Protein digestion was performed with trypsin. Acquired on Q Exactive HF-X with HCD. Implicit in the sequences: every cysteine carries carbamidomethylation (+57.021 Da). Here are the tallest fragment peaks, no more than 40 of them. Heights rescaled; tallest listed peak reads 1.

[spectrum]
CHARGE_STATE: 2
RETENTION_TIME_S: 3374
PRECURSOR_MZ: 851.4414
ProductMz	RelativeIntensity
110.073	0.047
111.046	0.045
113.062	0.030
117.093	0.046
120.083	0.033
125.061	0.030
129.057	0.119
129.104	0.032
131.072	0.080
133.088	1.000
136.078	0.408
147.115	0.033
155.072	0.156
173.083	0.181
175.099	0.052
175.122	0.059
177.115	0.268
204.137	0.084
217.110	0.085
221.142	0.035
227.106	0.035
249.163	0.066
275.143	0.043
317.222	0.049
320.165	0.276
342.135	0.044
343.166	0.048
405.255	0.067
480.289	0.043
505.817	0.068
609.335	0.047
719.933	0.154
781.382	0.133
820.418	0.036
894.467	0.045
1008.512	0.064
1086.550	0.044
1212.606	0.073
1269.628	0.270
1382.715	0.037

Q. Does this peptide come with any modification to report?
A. No modifications to list.

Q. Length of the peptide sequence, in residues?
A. Peptide length = 16 residues.

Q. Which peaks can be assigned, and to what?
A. 120.083 [imm(F)], 129.104 [a(2)], 136.078 [imm(Y)], 147.115 [y(1)], 204.137 [y(2)], 317.222 [y(3)], 320.165 [b(3)], 480.289 [y(4)], 609.335 [y(5)], 781.382 [y(7)], 894.467 [y(8)], 1008.512 [y(9)], 1212.606 [y(11)], 1269.628 [y(12)], 1382.715 [y(13)]

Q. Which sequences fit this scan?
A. VGYIGGFNIGDEYLGK (confident)

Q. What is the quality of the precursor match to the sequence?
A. Against the calculated m/z of 851.4278, the error is +16.0 ppm.

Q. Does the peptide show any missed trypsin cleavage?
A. None.

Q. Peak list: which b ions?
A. b3.

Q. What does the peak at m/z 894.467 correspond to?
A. The peak at m/z 894.467 is assigned to y(8), which represents the last 8 residues (IGDEYLGK), charge 1+.